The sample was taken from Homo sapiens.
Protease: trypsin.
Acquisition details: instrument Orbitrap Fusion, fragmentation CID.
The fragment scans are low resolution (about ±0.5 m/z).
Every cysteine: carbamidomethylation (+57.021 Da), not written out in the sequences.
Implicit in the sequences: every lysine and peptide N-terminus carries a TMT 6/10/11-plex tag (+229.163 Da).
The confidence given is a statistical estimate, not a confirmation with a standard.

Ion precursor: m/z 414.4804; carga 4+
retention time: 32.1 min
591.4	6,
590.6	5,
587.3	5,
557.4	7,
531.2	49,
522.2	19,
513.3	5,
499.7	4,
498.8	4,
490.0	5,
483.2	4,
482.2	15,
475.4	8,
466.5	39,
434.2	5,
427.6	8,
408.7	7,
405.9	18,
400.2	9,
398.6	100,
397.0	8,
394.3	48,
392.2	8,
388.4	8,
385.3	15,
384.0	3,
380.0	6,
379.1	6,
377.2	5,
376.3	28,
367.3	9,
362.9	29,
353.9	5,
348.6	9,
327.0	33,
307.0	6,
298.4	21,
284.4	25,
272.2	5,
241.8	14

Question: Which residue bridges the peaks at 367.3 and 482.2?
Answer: Difference 114.9, in line with aspartate (D) (residue mass 115.0).

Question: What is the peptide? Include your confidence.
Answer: HDLETAM(ox)HVK - confident

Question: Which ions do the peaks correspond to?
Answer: 241.8 = b2^2+ | 298.4 = b3^2+ | 362.9 = b4^2+ | 367.3 = b1 | 376.3 = y1 | 377.2 = y1 iso1 | 394.3 = b8^3+ | 466.5 = y6^2+ | 475.4 = y2 | 482.2 = b2 | 483.2 = b2 iso1 | 531.2 = y7^2+ | 587.3 = y8^2+

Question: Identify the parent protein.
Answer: CAP-Gly domain-containing linker protein 2 (CLIP2, Q9UDT6), residues 671 to 680.